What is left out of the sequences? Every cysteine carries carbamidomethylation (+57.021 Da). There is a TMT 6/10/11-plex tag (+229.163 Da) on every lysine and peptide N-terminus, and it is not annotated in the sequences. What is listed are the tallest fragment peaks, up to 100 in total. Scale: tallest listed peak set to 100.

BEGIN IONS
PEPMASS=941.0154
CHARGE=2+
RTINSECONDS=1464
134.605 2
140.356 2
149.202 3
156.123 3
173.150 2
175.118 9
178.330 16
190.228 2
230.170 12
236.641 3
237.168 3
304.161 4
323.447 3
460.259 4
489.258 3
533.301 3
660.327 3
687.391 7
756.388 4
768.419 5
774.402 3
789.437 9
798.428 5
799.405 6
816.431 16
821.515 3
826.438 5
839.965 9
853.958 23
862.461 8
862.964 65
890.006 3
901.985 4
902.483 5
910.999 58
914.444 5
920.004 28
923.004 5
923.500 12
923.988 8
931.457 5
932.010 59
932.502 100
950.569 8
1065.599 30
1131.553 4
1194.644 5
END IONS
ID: YKAEDEVQRER
Conf.: 99%
Modified residues: only the fixed ones; Elemental formula: C75[13C]8H135N21[15N]2O26; Monoisotopic mass: 1880.0158 Da; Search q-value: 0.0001; Protein: Heat shock 70 kDa protein 1A (HSPA1A, P0DMV8); Precursor neutral mass: 1880.016 Da
Annotation: 932.502 [parent-NH3++]; 932.010 [parent-H2O++]; 1065.599 [b5]; 853.958 [b10++]; 816.431 [y6]; 230.170 [whole tag]; 175.118 [y1]; 789.437 [b9++]; 950.569 [b4]; 687.391 [y5]; 799.405 [y6-NH3]; 914.444 [y7-NH3]; 931.457 [y7]; 1194.644 [b6]; 798.428 [y6-H2O]; 304.161 [y2]; 1131.553 [y9]; 460.259 [y3]; 821.515 [b3]; 533.301 [b5++]

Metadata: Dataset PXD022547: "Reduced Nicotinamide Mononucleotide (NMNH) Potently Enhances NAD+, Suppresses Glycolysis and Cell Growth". Source species: Homo sapiens. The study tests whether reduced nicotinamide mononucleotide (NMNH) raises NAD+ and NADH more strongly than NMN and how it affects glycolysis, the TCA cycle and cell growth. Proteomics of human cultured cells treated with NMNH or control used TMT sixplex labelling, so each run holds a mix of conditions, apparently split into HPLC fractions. The proteins had been digested by trypsin. These are HCD spectra acquired on Orbitrap Fusion Lumos.